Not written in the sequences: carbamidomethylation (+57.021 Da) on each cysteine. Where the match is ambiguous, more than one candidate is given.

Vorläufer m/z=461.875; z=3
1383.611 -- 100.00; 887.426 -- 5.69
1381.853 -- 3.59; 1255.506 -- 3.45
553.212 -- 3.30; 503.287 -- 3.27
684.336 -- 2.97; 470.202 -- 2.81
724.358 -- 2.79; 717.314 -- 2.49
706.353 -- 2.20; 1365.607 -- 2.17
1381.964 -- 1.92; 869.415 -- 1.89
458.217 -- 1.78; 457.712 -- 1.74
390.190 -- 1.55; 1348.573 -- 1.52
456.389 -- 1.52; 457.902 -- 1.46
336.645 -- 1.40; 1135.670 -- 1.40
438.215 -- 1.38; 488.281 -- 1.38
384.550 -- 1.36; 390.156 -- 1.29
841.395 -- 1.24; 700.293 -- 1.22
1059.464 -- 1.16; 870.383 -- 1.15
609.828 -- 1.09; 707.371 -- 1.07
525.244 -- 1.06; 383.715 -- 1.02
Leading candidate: DHHYFK[hydroxyisobutyryl]YCK (about even, 40%); anything else (about even, 60%)
Assignments:
470.202  y3
684.336  y4
390.156  b3
553.212  b4
700.293  b5
457.712  b6^2+
1059.464  b7-H2O
1383.611  parent
458.217  b6^2+ iso1

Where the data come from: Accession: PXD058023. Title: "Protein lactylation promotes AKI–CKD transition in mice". Biological source: Mus musculus. The sample: material: kidney. Protease for the digest: trypsin. Mass spectrometer: timsTOF Pro. Processing: isotope clusters collapsed and converted to charge 1; other peaks left as measured.